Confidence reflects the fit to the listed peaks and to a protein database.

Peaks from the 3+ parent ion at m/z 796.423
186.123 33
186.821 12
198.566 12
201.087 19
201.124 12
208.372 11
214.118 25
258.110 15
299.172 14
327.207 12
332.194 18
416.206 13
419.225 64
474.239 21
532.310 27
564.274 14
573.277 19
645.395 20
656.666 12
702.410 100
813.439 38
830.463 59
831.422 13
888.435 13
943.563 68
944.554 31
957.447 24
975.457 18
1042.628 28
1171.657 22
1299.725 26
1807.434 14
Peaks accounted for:
| m/z | ion |
|---|---|
| 332.194 | y4 |
| 419.225 | y5 +S |
| 532.310 | y6 +I |
| 645.395 | y7 +L |
| 702.410 | y8 +G |
| 830.463 | y9 +Q |
| 943.563 | y10 +L |
| 1042.628 | y11 +V |
| 1171.657 | y12 +E |
| 1299.725 | y14 +GA |
| 214.118 | b2 +NV |
| 327.207 | b3 +L |
| 474.239 | b4 +M[+15.9949] |
| 888.435 | b10 |
| 975.457 | b11 +S |
| 201.124 | y2-NH3 |
| 813.439 | y9-NH3 |
| 957.447 | b11-H2O |
| 186.123 | a2 |
| 201.087 | internal-AE |
| 258.110 | internal-GAE |
| 299.172 | internal-LQG |
Leading candidate: NVLM[+15.9949]TGAGAGSIGAEVLQGLISGGAK - 99%
Monoisotopic mass: 2386.2526 Da | Intensity explained: 82% | Cleavages seen: 15 of 25 | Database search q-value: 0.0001 | Organism: Aspergillus brasiliensis

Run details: Sampled organism(s): Aspergillus brasiliensis CBS 101740. Conditions of this sample: strain: CBS 101740; material: conidia; treatment: pulsed light; dose: 1.24 J/cm2. Digestion of the proteins employed trypsin. Instrument = Q Exactive HF.